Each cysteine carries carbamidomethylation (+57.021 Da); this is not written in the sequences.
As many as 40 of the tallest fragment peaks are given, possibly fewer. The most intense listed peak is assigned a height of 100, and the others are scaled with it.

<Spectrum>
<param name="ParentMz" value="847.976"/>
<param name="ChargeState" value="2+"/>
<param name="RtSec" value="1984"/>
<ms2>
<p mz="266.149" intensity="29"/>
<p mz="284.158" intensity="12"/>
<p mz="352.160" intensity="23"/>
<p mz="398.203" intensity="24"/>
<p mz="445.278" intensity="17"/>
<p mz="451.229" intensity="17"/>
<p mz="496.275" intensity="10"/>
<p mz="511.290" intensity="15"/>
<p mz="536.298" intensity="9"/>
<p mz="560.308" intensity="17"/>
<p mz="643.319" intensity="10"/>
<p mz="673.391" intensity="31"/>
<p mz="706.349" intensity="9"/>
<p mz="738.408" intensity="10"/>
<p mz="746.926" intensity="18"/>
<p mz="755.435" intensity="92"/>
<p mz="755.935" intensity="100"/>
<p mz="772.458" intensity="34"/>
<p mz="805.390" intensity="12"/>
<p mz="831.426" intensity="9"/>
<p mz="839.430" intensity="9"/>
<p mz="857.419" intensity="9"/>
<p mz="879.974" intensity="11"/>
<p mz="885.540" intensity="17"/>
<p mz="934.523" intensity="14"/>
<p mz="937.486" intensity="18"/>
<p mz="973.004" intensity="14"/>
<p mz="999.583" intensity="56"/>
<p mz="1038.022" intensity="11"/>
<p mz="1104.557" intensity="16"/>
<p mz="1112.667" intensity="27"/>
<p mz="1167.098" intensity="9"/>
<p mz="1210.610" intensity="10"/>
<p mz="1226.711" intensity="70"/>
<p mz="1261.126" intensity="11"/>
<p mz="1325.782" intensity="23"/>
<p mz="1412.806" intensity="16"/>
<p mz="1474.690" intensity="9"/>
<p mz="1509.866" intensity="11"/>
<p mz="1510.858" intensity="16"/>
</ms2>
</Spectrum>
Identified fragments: 445.28 -> y4, 560.31 -> y5 +D, 673.39 -> y6 +L, 772.46 -> y7 +V, 885.54 -> y8 +L, 999.58 -> y9 +N, 1112.67 -> y10 +L, 1226.71 -> y11 +N, 1325.78 -> y12 +V, 1412.81 -> y13 +S, 1509.87 -> y14 +P, 755.44 -> y14++, 746.93 -> y14-NH3++, 352.16 -> b4-H2O, 451.23 -> b5-H2O, 266.15 -> int PSV-H2O, 284.16 -> int PSV, 398.20 -> int NPSV, 511.29 -> int PSVNL, 755.94 -> y14++ iso1, 1510.86 -> y14 iso1
Likeliest peptide: ANPSVNLNLVLDQVAK
Probability: 99%
Modifications: none; Formula: C74H127N21O24; Theoretical neutral mass: 1693.9363 Da; Matched intensity: 76%; Bonds covered: 11 of 15; Source protein: Transcription termination/antitermination protein NusA (nusA, A0AAE6KRH6); Position in protein: 6-21; Taxon: Myxococcus xanthus; Precursor neutral mass: 1693.937 Da; Cleavage: one end was not made by the enzyme; Order not fixed by the main ion series: A1-N2, Q13-K16

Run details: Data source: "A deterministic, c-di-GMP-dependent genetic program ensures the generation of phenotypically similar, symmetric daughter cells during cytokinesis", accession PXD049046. The sample was sourced from Myxococcus xanthus. Recorded for this sample: material: cells; treatment: biotin 100 µM and cephalexin 35 µg/ml; time: 4 h; medium: 1% CTT liquid medium; extract: streptavidin enrichment of biotinylated proteins, on-bead tryptic digest. enzyme=trypsin. MS/MS on Orbitrap Exploris 480, fragmentation by HCD.